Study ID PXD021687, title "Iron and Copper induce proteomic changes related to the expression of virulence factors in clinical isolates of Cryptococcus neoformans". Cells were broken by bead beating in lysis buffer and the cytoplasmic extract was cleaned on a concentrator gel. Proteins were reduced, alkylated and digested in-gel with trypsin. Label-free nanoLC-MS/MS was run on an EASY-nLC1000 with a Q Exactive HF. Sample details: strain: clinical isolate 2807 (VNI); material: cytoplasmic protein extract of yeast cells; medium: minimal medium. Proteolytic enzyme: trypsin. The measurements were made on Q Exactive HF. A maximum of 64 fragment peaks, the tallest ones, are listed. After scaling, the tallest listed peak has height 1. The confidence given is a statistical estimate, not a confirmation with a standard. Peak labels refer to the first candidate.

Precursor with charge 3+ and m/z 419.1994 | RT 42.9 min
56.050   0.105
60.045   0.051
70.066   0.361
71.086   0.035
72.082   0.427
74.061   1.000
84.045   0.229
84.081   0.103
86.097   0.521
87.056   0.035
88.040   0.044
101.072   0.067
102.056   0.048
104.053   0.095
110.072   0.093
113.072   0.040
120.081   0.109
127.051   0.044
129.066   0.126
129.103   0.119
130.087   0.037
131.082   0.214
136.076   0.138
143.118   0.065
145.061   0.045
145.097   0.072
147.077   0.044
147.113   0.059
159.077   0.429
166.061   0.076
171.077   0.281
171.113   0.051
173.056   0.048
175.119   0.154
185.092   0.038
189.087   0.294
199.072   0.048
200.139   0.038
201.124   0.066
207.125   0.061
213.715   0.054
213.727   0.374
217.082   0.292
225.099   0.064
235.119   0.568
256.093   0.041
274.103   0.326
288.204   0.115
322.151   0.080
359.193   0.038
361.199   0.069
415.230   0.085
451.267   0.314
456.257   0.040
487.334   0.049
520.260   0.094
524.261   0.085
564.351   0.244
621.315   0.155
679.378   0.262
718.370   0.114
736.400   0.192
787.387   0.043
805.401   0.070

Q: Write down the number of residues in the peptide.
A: The peptide is 10 residues long.

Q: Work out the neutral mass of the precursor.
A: 1254.576 Da; that is (m/z − 1.00728) times 3.

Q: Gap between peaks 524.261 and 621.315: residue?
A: The spacing comes out at 97.054. That corresponds to proline (P), residue mass 97.053.

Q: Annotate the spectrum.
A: 175.119 y1, 361.199 y2, 524.261 y3, 621.315 y4, 718.370 y5, 805.401 y6, 520.260 y8 2+, 217.082 b2, 787.387 y6-H2O, 199.072 b2-H2O, 74.061 a1, 189.087 a2, 322.151 internal-PHS, 60.045 Imm-S, 70.066 Imm-P, 88.040 Imm-D, 110.072 Imm-H, 136.076 Imm-Y

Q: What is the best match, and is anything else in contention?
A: TDPHSPPYWR [0.99]